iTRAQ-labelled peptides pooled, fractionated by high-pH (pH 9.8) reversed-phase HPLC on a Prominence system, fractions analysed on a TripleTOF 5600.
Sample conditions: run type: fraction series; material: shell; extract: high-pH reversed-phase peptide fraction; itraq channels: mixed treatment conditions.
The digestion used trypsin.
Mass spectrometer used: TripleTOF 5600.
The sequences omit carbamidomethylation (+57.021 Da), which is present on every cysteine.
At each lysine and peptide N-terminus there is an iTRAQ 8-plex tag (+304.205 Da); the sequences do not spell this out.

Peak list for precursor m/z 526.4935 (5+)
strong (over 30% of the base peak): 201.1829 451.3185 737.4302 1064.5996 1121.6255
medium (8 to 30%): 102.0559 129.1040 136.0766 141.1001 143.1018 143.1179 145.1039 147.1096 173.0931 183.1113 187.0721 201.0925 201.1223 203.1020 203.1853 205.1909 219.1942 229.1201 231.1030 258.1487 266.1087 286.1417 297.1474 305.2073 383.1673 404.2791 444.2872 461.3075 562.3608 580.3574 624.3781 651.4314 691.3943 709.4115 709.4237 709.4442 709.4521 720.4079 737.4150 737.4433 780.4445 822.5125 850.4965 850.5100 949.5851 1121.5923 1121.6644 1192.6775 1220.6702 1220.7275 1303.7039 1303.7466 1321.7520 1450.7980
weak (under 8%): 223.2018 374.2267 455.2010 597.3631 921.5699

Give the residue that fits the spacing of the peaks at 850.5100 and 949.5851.
The peaks are 99.0751 apart, matching valine (V) with residue mass 99.0684.

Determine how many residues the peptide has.
18 amino acid residues.

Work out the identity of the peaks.
y1 (451.3185), y2 (580.3574), y3 (709.4115), y4 (780.4445), b1 (461.3075), b3 (737.4302), b4 (850.5100), b5 (949.5851), b6 (1064.5996), b7 (1121.6255), b8 (1220.6702), b9 (1321.7520), b10 (1450.7980), y2-18 (562.3608), y3-18 (691.3943), b3-17 (720.4079), b9-18 (1303.7466), a3 (709.4237), a4 (822.5125), internal VT-18 (183.1113), internal EG (187.0721), internal VT (201.1223), internal EV (229.1201), internal VEG (286.1417), imm(E) (102.0559)

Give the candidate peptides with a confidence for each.
RFEIVN[Deamidated]GVTEVEGIAEEK
Confidence: 0.98